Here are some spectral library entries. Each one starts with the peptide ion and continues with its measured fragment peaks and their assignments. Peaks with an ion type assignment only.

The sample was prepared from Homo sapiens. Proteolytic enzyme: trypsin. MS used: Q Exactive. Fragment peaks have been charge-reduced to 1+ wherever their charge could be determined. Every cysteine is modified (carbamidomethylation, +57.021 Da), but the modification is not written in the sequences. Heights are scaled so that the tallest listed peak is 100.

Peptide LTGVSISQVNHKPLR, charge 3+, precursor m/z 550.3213
  [101.07, 47] = imm Q
  [110.07, 22] = imm H
  [175.12, 79] = y(1)+
  [187.14, 44] = a(2)+
  [215.14, 27] = b(2)+
  [271.18, 14] = y(2)-NH3+
  [385.26, 32] = y(3)+
  [863.52, 14] = y(7)+
  [1078.61, 75] = y(9)+
  [1191.69, 26] = y(10)+
  [1278.72, 100] = y(11)+
  [1434.82, 53] = y(13)+
  [1535.87, 28] = y(14)+
Match confidence: very strong

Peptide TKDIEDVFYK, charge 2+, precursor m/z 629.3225
  [102.05, 4] = imm E
  [120.08, 15] = imm F
  [129.10, 100] = y(1)-H2O+
  [130.09, 8] = y(1)-NH3+
  [136.08, 17] = imm Y
  [147.11, 16] = y(1)+
  [212.14, 6] = b(2)-H2O+
  [230.15, 13] = b(2)+
  [310.18, 3] = y(2)+
  [345.18, 6] = b(3)+
  [457.24, 15] = y(3)+
  [473.18, 6] = internal-DIED
  [578.80, 10] = y(9)++
  [671.34, 3] = y(5)+
  [800.38, 9] = y(6)+
Match confidence: very strong

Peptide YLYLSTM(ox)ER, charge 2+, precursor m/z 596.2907
  [102.06, 2] = imm E
  [136.07, 100] = imm Y
  [173.13, 4] = internal-LS-CO
  [175.12, 12] = y(1)+
  [183.11, 2] = internal-LS-H2O
  [201.12, 2] = internal-LS
  [249.16, 43] = a(2)+
  [277.15, 14] = b(2)+
  [440.22, 12] = b(3)+
  [449.21, 2] = y(7)-H2O++
  [451.19, 2] = y(3)+
  [488.25, 3] = y(4)-CH4SO+
  [552.24, 8] = y(4)+
  [575.28, 23] = y(5)-CH4SO+
  [639.27, 42] = y(5)+
  [688.36, 12] = y(6)-CH4SO+
  [752.36, 16] = y(6)+
  [851.42, 48] = y(7)-CH4SO+
  [897.41, 2] = y(7)-H2O+
  [898.40, 2] = y(7)-NH3+
  [915.42, 67] = y(7)+
  [964.50, 4] = y(8)-CH4SO+
  [1028.50, 6] = y(8)+
Match confidence: very strong

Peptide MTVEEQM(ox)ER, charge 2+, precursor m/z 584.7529
  [101.07, 11] = imm Q
  [102.05, 14] = imm E
  [104.05, 42] = imm M
  [175.12, 52] = y(1)+
  [205.10, 50] = a(2)+
  [215.08, 47] = b(2)-H2O+
  [233.09, 32] = b(2)+
  [314.15, 7] = b(3)-H2O+
  [451.19, 12] = y(3)+
  [515.25, 10] = y(4)-CH4SO+
  [579.25, 24] = y(4)+
  [644.30, 14] = y(5)-CH4SO+
  [708.30, 20] = y(5)+
  [773.34, 18] = y(6)-CH4SO+
  [837.33, 100] = y(6)+
  [872.40, 65] = y(7)-CH4SO+
  [936.40, 81] = y(7)+
  [1037.45, 34] = y(8)+
Match confidence: very strong

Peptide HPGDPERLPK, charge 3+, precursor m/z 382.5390
  [102.06, 12] = imm E
  [110.07, 100] = imm H
  [112.09, 8] = imm R-NH3
  [129.10, 79] = y(1)-H2O+
  [130.09, 27] = y(1)-NH3+
  [147.11, 36] = y(1)+
  [235.12, 9] = b(2)+
  [244.16, 6] = y(2)+
  [376.87, 8] = precursor-NH3+++
  [389.16, 12] = b(4)-H2O+
  [407.16, 18] = b(4)+
  [451.72, 8] = b(8)++
  [739.44, 47] = y(6)+
  [789.36, 12] = b(7)+
  [911.48, 8] = y(8)+
  [1008.54, 32] = y(9)+
  [1145.60, 19] = precursor+
Match confidence: very strong